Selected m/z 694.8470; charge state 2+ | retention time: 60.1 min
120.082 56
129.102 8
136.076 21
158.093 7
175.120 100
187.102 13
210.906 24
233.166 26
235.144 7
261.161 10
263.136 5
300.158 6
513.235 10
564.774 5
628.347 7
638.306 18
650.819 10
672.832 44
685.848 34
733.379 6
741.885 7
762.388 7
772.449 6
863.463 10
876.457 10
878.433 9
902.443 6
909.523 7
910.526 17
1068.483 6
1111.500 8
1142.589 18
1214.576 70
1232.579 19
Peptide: LFTEFTPLAGDR with a sodium ion in place of a proton (+21.982 Da) (unlocalised) [weak]
Neutral mass: 1387.679 Da
Ion assignments: imm(F) at 120.082 | y1-NH3 at 158.093 | y1 at 175.120 | a2 at 233.166 | b2 at 261.161 | b4 at 513.235 | y10++ at 564.774 | y6 at 628.347 | y11++ at 638.306 | prec-H2O++ at 685.848 | y8 at 876.457 | y10-NH3 at 1111.500 | b11 at 1214.576

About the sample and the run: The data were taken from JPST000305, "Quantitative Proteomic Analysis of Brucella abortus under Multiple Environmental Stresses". Organism(s): Brucella abortus. Recorded for this sample: strain: 104-M; material: cells. The peptides result from digestion with trypsin. Data were collected on Q Exactive.